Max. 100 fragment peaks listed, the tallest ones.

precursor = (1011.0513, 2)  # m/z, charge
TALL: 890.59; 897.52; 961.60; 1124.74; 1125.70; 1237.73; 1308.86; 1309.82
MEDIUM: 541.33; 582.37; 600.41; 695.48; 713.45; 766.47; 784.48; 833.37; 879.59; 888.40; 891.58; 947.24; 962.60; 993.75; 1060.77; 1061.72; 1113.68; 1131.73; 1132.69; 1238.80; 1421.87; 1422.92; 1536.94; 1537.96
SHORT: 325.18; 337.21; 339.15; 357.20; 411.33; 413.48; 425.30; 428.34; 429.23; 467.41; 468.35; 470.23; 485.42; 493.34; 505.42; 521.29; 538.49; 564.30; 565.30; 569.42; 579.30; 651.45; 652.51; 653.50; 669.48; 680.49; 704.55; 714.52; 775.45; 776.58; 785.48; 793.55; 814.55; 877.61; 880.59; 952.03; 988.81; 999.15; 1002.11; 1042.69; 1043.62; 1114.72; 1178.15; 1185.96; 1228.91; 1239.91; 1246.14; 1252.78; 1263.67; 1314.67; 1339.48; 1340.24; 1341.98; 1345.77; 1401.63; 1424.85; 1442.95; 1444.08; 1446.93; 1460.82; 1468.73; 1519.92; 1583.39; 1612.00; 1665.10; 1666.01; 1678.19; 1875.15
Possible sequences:
* EVQKDIAIYAPLTGEFVK (prob. 0.99)
Modified residues: none | Monoisotopic mass: 2020.0881 Da | Error: -0.0 ppm | Explained intensity: 79% | Backbone bonds with an ion: 11 of 17 | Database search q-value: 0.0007 | Order not shown by the fragments: E1-Q3, G14-K18
Fragment ions:
- b4-NH3, 468.35
- b4, 485.42
- y4-NH3, 505.42
- y5, 579.30
- b5-H2O, 582.37
- b5, 600.41
- y6, 680.49
- b6-H2O, 695.48
- b6, 713.45
- b6 13C, 714.52
- b7-H2O, 766.47
- y7-H2O, 775.45
- y7-NH3, 776.58
- b7, 784.48
- b7 13C, 785.48
- y7, 793.55
- y15++, 833.37
- b8-H2O, 879.59
- y8, 890.59
- y8 13C, 891.58
- b8, 897.52
- y9, 961.60
- y9 13C, 962.60
- p-H2O++, 1002.11
- b9-H2O, 1042.69
- b9, 1060.77
- b9 13C, 1061.72
- b10-H2O, 1113.68
- y10, 1124.74
- y10 13C, 1125.70
- b10, 1131.73
- b10 13C, 1132.69
- y11, 1237.73
- y11 13C, 1238.80
- y12, 1308.86
- y12 13C, 1309.82
- y13, 1421.87
- y13 13C, 1422.92
- b13-H2O, 1424.85
- b13, 1442.95
- b13 13C, 1444.08
- y14, 1536.94
- y14 13C, 1537.96

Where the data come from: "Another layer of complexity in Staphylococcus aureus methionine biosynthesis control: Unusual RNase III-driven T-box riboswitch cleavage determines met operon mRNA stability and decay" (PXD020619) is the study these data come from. The sample derives from Staphylococcus aureus subsp. aureus str. Newman. Experimental condition: strain: Newman; material: cells; medium: chemically defined medium without methionine; treatment: methionine addition after methionine deprivation; dose: 10 mM methionine. Digestion: trypsin. Fragment masses are of low resolution, good to about 0.5 m/z.